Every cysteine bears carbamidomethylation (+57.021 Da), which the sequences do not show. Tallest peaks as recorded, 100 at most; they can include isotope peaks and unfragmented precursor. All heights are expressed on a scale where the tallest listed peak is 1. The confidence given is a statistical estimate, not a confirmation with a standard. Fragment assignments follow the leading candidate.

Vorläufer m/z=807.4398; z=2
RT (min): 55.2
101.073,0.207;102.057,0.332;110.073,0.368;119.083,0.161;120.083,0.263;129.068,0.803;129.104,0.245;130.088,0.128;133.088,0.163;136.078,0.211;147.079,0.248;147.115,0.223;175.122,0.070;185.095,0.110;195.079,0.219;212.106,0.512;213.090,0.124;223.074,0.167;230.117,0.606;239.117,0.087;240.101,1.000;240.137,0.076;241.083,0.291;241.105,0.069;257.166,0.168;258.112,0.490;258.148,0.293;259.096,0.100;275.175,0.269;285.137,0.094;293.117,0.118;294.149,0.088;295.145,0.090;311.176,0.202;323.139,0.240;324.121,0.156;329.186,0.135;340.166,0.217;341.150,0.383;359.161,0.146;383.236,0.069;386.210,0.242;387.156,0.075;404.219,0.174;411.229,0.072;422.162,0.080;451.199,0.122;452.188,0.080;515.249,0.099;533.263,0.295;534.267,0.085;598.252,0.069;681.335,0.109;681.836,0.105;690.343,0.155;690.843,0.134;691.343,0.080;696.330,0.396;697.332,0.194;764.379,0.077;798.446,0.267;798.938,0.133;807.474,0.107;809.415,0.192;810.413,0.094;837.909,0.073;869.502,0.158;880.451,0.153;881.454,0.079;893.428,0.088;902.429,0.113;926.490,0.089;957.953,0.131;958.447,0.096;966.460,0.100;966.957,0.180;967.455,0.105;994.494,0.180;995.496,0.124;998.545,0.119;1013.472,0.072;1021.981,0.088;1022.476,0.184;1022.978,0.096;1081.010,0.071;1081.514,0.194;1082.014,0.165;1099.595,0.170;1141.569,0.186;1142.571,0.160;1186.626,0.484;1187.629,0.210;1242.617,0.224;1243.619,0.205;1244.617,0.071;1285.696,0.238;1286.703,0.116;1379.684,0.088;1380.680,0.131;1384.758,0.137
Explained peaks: 175.12 -> y1 | 869.50 -> y7 | 998.55 -> y8 | 1099.60 -> y9 | 1186.63 -> y10 | 1285.70 -> y11 | 1384.76 -> y12 | 230.12 -> b2 | 329.19 -> b3 | 212.11 -> b2-H2O | 213.09 -> b2-NH3 | 311.18 -> b3-H2O | 411.23 -> b4-NH3 | 101.07 -> a1 | 102.06 -> immonium E | 136.08 -> immonium Y | 1187.63 -> y10 13C | 1286.70 -> y11 13C
Ranked matches:
  QTVVSTEAYYLLAR [99%]
Error: +11.8 ppm
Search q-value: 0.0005
From protein: N-acetyltransferase (CNY62_03755, A0A291BWM2)
Precursor neutral mass: 1612.865 Da
Looks chimeric with: EQTQEEFFHTFNALYEEQK (3+, m/z 806.71): 147.12 -> y1 | 258.11 -> b2 | 275.18 -> y2 | 359.16 -> b3 | 404.22 -> y3 | 533.26 -> y4 | 696.33 -> y5 | 809.42 -> y6 | 880.45 -> y7 | 994.49 -> y8 | 1141.57 -> y9 | 1242.62 -> y10 | 1379.68 -> y11

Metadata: Experimental condition: material: bacterial cells; medium: meat simulation medium; time: exponential growth phase. Enzymatic digestion was performed using trypsin. Acquired on Q Exactive HF-X with HCD.